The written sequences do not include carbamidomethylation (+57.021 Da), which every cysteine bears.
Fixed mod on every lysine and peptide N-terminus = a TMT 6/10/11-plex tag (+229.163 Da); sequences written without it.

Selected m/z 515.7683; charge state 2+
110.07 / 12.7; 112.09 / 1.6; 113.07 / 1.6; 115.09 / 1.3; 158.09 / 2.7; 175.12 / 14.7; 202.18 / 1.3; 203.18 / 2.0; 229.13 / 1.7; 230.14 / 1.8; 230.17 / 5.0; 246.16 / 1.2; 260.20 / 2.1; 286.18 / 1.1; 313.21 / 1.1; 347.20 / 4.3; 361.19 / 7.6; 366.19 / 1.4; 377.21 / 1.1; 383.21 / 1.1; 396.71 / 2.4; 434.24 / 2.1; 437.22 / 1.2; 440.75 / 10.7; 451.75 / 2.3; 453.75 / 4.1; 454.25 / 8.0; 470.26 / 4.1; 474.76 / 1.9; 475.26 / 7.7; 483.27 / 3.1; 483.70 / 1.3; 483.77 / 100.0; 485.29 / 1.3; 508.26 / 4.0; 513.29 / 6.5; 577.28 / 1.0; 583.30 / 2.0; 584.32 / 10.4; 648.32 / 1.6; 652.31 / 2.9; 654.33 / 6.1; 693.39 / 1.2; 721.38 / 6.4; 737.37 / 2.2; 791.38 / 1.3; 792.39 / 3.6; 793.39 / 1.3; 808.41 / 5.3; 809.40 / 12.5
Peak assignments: 110.07 imm H | 112.09 imm R-NH3 | 158.09 y1-NH3 | 175.12 y1 | 229.13 y2-NH3 | 230.17 intact tag | 246.16 y2 | 366.19 y3-NH3 | 377.21 b1 | 383.21 y3 | 437.22 y4-NH3 | 454.25 y4 | 483.77 precursor-CH4SO^2 | 513.29 b3-CH4SO | 577.28 b3 | 583.30 y5 | 584.32 b4-CH4SO | 648.32 b4 | 654.33 y6 | 721.38 b5-CH4SO
Best hit: M[+15.9949]AEAHAR (99%)
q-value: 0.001
Precursor neutral mass: 1029.522 Da
Residues the ladder does not order: none

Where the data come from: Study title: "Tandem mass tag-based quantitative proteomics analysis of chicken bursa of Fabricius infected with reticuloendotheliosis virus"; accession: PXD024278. The sample was sourced from Gallus gallus. The sample: strain: specific-pathogen-free chicken; material: bursa of Fabricius; fraction: 8. Enzymatic digestion was performed using trypsin. Spectra from Q Exactive Plus, fragmentation method HCD.